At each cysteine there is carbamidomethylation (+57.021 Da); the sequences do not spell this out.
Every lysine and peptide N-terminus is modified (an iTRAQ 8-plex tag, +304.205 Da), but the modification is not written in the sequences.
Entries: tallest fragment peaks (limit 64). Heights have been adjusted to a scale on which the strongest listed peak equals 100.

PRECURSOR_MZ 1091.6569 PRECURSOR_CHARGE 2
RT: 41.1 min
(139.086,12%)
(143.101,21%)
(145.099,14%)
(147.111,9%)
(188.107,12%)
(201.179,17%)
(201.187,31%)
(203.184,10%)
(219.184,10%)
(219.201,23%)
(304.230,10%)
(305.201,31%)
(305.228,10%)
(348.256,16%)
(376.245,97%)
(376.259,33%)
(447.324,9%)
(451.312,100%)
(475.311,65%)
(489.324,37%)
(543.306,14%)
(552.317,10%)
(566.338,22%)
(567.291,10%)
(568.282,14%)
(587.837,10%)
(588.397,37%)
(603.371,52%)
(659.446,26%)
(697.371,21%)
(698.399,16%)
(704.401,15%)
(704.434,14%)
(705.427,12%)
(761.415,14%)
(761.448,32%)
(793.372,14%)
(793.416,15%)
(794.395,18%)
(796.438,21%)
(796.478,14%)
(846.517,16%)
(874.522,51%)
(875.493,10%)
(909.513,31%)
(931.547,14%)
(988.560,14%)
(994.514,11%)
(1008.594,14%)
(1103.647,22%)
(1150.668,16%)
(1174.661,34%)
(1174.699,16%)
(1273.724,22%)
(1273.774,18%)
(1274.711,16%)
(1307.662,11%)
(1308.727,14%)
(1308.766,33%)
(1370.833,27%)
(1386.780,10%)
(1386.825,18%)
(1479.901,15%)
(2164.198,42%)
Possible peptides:
#1 AVQTGLGTAAVIVMDK (0.99)
PTMs: only the fixed ones
Theoretical neutral mass: 2181.2652 Da
Precursor error: +15.6 ppm
Share of listed intensity explained: 48%
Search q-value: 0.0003
Taxon: Arachis hypogaea
Order not shown by the fragments: T4-G5
What each peak is: a1 348.26; b1 376.25; a2 447.32; y1 451.31; b2 475.31; y2 566.34; b3 603.37; y3 697.37; b5 761.45; y4 796.44; b6 874.52; y5 909.51; b7 931.55; y6 1008.59; b9 1103.65; y8 1150.67; b10 1174.66; b11 1273.72; y10 1308.77; b12 1386.83

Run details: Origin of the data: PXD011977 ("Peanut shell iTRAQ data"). In terms of species, the sample is from Arachis hypogaea. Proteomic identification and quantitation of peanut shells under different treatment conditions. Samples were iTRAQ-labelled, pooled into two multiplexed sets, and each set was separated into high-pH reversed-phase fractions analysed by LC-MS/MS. Sample conditions: run type: fraction series; material: shell; extract: high-pH reversed-phase peptide fraction; itraq channels: mixed treatment conditions. Digestion protease: trypsin. Instrument of acquisition: TripleTOF 5600.